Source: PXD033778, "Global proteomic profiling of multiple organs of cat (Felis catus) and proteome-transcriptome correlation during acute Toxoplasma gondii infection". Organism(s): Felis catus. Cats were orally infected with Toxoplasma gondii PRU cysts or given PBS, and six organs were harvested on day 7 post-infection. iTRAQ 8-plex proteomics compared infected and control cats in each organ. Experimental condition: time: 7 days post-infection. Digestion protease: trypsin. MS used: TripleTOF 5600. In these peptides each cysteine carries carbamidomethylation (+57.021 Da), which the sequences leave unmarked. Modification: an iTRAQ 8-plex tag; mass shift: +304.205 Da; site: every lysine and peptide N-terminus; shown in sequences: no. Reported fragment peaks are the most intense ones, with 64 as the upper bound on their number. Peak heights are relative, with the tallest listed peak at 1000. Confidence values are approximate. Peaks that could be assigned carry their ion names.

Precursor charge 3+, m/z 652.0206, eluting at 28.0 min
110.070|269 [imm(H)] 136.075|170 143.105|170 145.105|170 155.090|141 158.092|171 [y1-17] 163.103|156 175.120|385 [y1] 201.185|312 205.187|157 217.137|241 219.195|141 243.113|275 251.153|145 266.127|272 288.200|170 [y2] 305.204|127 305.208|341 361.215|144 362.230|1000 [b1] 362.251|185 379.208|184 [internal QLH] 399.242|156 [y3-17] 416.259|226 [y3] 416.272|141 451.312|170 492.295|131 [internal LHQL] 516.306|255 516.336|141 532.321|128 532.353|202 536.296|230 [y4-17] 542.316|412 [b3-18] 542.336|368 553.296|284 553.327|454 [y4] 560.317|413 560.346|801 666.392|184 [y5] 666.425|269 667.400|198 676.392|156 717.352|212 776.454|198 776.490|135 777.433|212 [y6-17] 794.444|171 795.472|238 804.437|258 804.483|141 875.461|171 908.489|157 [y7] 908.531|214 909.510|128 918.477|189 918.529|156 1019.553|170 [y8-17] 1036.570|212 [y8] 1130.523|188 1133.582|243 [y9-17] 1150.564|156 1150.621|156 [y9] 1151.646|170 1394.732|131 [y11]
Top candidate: GPTPFNQNQLHQLR
ID confidence: near certain
Calculated monoisotopic mass: 1953.0487 Da
Backbone bonds with an ion: 10 of 13
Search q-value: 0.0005
Protein match: SWI/SNF related, matrix associated, actin dependent regulator of chromatin, subfamily a, member 4 (SMARCA4, A0ABI8ALK5)
Protein positions: 168-181
Neutral mass: 1953.040 Da
Residues whose order the peaks leave open: P2-T3, P4-F5, N8-Q9